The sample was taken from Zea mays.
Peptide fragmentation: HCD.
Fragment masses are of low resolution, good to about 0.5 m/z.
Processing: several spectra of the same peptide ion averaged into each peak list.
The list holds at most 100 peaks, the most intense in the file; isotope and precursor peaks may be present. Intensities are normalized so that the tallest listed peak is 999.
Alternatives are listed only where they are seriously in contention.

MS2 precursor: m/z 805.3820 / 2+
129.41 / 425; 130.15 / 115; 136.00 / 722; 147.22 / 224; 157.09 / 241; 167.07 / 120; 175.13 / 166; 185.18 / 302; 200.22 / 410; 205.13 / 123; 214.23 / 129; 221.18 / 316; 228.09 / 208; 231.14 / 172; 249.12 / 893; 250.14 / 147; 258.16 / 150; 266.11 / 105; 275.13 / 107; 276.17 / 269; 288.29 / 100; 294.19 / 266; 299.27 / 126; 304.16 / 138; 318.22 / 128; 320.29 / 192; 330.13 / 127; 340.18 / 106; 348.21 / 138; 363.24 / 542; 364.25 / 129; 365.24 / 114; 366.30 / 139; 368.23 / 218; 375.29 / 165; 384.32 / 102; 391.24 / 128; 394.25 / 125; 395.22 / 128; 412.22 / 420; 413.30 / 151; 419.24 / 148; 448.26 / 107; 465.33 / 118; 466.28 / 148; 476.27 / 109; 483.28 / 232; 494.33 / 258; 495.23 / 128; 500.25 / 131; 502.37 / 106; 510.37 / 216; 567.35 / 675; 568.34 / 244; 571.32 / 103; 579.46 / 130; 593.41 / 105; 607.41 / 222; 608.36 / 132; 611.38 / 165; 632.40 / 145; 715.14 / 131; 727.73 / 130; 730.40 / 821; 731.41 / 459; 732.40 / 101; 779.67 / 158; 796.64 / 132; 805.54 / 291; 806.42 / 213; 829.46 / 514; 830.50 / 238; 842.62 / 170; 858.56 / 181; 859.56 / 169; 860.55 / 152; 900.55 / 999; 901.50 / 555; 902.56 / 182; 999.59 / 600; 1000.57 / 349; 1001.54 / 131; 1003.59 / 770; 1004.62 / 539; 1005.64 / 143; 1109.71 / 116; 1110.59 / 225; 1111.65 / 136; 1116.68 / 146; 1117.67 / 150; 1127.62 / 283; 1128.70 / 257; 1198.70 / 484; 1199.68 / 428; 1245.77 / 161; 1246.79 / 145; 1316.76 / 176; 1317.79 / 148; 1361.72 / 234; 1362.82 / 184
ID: M[+15.9949]TYAQVAVYGFSEK - 99%
Mods: oxidation on M1; Elemental formula: C73H108N16O23S; Explained intensity: 52%; Bond coverage: 12 of 13; Residues whose order the peaks leave open: M1-T2
Ions assigned: 130.15 = y1-NH3, 136.00 = imm Y, 147.22 = y1, 221.18 = a2, 231.14 = b2-H2O, 249.12 = b2, 258.16 = y2-H2O, 276.17 = y2, 363.24 = y3, 364.25 = y3 M+1, 394.25 = b3-H2O, 412.22 = b3, 413.30 = b3 M+1, 483.28 = b4, 510.37 = y4, 567.35 = y5, 568.34 = y5 M+1, 611.38 = b5, 730.40 = y6, 731.41 = y6 M+1, 796.64 = precursor-H2O 2+, 829.46 = y7, 830.50 = y7 M+1, 900.55 = y8, 901.50 = y8 M+1, 999.59 = y9, 1000.57 = y9 M+1, 1110.59 = y10-NH3, 1111.65 = y10-NH3 M+1, 1127.62 = y10, 1198.70 = y11, 1199.68 = y11 M+1, 1361.72 = y12, 1362.82 = y12 M+1